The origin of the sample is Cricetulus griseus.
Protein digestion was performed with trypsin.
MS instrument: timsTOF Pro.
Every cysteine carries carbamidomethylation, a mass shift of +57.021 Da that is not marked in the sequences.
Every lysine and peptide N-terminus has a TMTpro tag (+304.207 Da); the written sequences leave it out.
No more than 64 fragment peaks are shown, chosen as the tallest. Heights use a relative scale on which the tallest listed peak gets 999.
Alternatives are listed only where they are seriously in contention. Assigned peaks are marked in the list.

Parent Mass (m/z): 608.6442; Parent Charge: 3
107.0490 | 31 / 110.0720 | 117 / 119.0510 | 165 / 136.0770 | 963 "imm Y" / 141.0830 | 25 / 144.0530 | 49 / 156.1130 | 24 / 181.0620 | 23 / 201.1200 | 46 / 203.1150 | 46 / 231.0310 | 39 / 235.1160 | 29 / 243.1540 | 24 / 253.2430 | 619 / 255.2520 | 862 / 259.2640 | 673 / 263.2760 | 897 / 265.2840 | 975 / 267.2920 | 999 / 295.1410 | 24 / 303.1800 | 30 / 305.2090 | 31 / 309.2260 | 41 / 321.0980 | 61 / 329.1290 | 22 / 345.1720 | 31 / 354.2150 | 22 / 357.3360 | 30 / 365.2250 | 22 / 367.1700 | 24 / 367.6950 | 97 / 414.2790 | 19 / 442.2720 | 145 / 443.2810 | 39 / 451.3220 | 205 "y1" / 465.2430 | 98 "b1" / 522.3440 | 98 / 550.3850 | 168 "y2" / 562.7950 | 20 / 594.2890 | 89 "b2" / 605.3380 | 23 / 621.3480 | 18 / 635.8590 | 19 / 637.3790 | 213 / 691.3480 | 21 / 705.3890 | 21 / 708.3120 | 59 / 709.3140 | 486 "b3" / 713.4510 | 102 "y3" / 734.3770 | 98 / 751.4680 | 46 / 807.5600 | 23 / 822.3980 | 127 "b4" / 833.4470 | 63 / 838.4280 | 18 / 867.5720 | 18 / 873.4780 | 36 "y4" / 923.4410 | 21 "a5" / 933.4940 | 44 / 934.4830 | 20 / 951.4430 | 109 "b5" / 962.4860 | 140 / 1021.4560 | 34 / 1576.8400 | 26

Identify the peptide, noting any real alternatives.
CEDLECYVK (confidence 99%)

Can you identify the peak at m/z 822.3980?
The m/z 822.3980 peak is b4, meaning the first 4 residues (CEDL), charge 1+.

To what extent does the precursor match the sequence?
Theory gives m/z 608.6436; the error is then +0.9 ppm.

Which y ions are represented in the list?
y1, y2, y3 and y4.

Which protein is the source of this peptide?
Large subunit GTPase 1 homolog (Lsg1, G3GSI7), residues 191 to 199; it is shared, with other genes numbering 1.